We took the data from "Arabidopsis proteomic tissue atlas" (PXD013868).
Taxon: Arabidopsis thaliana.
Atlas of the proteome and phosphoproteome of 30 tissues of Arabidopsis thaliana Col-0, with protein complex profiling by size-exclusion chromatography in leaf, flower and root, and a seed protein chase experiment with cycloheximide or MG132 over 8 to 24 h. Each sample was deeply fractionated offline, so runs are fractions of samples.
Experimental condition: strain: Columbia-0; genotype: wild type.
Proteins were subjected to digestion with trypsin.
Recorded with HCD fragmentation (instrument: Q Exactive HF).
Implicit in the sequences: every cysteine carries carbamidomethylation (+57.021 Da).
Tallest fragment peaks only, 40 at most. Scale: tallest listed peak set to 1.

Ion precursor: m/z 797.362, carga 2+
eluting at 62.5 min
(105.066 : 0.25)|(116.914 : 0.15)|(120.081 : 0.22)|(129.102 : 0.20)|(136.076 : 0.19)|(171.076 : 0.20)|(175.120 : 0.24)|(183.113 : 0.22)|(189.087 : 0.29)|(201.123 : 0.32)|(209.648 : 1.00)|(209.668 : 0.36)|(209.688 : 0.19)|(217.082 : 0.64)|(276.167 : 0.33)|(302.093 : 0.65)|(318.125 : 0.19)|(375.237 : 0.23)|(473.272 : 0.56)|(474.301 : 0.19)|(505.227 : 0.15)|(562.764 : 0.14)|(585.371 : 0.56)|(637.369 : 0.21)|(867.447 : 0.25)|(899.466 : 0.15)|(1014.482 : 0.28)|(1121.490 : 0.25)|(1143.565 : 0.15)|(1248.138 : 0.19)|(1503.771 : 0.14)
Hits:
1. SETDFM[+15.9949]TEYVVTR: 99%
Modifications: oxidation on M6; Molecular formula: C68H104N16O26S; Bond coverage: 9 of 12; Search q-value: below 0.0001; Residues the ladder does not order: S1-E2, D4-F5, T7-E8
Labelled peaks: 175.12 y1, 276.17 y2, 375.24 y3, 474.30 y4, 637.37 y5, 867.45 y7, 1014.48 y8, 217.08 b2, 318.13 b3, 1143.57 y9-H2O, 189.09 a2, 120.08 imm. F, 136.08 imm. Y